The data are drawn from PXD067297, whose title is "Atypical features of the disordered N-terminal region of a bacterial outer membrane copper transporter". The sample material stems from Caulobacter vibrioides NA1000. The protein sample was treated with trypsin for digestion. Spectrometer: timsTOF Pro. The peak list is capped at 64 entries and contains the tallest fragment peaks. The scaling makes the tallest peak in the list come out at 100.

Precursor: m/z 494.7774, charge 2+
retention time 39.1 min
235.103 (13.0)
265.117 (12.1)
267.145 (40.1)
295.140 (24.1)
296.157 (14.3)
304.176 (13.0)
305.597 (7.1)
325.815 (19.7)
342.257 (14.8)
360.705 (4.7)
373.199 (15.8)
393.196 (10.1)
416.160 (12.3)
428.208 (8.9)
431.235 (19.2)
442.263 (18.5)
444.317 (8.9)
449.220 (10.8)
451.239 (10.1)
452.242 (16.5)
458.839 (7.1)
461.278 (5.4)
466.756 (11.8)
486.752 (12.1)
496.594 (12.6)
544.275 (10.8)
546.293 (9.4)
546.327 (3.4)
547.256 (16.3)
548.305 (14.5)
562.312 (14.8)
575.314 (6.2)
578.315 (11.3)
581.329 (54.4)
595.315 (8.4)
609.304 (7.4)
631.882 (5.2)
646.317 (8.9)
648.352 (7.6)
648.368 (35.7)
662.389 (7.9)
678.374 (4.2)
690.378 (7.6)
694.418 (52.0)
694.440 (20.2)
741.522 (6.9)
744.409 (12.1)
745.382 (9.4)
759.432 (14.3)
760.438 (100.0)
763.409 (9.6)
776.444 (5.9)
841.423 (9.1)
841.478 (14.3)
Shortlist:
  FFIAYTVK 90%
Mods: none | Theoretical neutral mass: 987.5430 Da | Error: -2.7 ppm | Share of listed intensity explained: 22%
Matched peaks: a2 267.145, b2 295.140, y5 581.329, y6 694.418, y7 841.478